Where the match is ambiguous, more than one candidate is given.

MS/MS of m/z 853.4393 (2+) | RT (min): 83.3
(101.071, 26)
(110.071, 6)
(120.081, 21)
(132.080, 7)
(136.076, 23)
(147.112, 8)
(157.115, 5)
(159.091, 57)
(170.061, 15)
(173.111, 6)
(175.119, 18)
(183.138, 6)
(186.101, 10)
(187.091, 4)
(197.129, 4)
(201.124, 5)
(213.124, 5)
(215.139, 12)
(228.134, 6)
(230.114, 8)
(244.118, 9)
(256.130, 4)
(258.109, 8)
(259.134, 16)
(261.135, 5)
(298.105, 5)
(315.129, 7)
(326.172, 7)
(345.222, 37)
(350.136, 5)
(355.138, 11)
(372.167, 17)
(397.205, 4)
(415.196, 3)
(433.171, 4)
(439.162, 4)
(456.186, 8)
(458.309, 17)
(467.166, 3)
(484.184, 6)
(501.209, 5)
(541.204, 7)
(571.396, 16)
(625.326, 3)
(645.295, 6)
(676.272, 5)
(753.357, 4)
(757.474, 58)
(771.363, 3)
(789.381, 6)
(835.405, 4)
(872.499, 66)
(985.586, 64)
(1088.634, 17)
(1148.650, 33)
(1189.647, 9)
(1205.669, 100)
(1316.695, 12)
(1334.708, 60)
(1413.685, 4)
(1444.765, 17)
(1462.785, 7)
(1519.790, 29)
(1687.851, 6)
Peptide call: WGQEGYIDWLIGLR
Match probability: 0.98
Modified residues: none | Elemental formula: C81H116N20O21 | Calculated mass: 1704.8624 Da | Matched intensity: 74%
Labelled peaks: 1205.669 y10, 872.499 y7, 985.586 y8, 1334.708 y11, 757.474 y6, 159.091 Imm-W, 345.222 y3, 1148.650 y9, 1519.790 y13, 101.071 Imm-Q, 136.076 Imm-Y, 175.119 y1, 372.167 b3, 1444.765 y12-18, 458.309 y4, 571.396 y5, 1316.695 y11-18, 355.138 b3-17, 230.114 int. QE-28, 258.109 int. QE, 541.204 b5-17, 1462.785 y12, 315.129 int. GQE, 484.184 b4-17, 350.136 int. EGY, 501.209 b4, 415.196 int. IDW

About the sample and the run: Cleavage enzyme: trypsin.